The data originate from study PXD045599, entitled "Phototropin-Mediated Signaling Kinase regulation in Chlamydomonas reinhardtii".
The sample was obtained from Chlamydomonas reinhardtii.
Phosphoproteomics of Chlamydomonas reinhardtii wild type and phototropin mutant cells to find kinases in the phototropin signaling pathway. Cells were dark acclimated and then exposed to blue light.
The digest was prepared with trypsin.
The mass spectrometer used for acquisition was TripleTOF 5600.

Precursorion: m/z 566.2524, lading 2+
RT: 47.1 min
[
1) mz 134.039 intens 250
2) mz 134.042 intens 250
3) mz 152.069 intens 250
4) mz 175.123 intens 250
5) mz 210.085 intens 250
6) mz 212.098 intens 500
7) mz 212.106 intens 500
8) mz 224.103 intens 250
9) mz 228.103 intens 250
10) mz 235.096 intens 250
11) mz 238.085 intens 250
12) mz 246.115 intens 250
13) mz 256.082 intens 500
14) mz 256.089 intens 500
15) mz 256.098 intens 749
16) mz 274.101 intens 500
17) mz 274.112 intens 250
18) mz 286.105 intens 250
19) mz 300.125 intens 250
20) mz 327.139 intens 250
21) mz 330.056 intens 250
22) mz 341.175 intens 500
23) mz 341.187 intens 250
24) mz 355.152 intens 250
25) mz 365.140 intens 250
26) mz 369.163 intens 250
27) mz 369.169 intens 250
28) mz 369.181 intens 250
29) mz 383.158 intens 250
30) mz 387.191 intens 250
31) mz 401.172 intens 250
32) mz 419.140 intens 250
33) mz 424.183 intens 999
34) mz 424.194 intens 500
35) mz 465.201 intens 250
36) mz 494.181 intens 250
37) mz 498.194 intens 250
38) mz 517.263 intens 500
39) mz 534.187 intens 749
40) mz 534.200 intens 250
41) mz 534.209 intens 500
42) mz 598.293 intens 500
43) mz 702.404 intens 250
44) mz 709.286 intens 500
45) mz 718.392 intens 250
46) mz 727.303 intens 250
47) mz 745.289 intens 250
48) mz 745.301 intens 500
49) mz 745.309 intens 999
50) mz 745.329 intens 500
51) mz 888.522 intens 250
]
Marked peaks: int PNPD = 424.183, b3-18 = 256.089, b3 = 274.101, b6 = 598.293, y7 = 745.301, y1 = 134.042, y2 = 235.096, b4-18 = 369.181, b4 = 387.191, y4-18 = 419.140, y5 = 534.200, y7-18 = 727.303
Candidate peptides:
  DGTLPNPDSTD (confidence 99%)
Calculated mass: 1130.4728 Da
Bonds covered: 5 of 10
From protein: Adenosylhomocysteinase (CHLRE_03g204250v5, A8IXE0)
Taxon: Chlamydomonas reinhardtii
Precursor neutral mass: 1130.490 Da
Specificity: one end was not made by the enzyme
Residues whose order the peaks leave open: D1-T3, P5-N6, P7-S9